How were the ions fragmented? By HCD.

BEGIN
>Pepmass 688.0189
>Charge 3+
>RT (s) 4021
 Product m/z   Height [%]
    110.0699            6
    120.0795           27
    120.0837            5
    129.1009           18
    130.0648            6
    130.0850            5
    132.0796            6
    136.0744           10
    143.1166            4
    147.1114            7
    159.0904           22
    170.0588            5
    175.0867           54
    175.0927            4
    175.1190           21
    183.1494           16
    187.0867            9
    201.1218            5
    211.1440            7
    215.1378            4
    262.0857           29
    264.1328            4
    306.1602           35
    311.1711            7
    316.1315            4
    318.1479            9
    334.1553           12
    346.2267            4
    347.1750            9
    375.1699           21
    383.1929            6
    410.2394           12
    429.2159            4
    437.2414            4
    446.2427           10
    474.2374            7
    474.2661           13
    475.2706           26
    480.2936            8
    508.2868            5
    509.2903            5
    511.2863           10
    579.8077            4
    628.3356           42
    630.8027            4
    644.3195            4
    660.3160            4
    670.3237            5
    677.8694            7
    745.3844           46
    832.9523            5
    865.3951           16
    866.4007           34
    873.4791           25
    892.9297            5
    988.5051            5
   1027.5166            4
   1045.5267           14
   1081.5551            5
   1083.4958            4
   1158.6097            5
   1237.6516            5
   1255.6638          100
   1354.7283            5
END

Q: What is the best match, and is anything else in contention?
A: FWGGM(+15.99)LVPIGDKPSSIADR
Confidence: almost certain
Other possibilities: none found

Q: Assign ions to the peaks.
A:
- 175.1190: y1
- 474.2661: y4
- 745.3844: y7
- 873.4791: y8
- 437.2414: y8 2+
- 988.5051: y9
- 1045.5267: y10
- 1158.6097: y11
- 579.8077: y11 2+
- 1255.6638: y12
- 628.3356: y12 2+
- 1354.7283: y13
- 677.8694: y13 2+
- 334.1553: b2
- 1027.5166: y10-H2O
- 1237.6516: y12-H2O
- 644.3195: b6-CH4SO
- 306.1602: a2
- 183.1494: PI-CO internal
- 201.1218: SI internal
- 211.1440: PI internal
- 262.0857: GGM(+15.99) internal
- 318.1479: GM(+15.99)L internal
- 375.1699: GGM(+15.99)L internal
- 383.1929: PIGD internal
- 511.2863: PIGDK internal
- 120.0795: immonium F
- 159.0904: immonium W

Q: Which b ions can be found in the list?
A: b2.

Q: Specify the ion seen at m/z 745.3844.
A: m/z 745.3844 corresponds to y7, i.e. the last 7 residues (PSSIADR), charge 1+.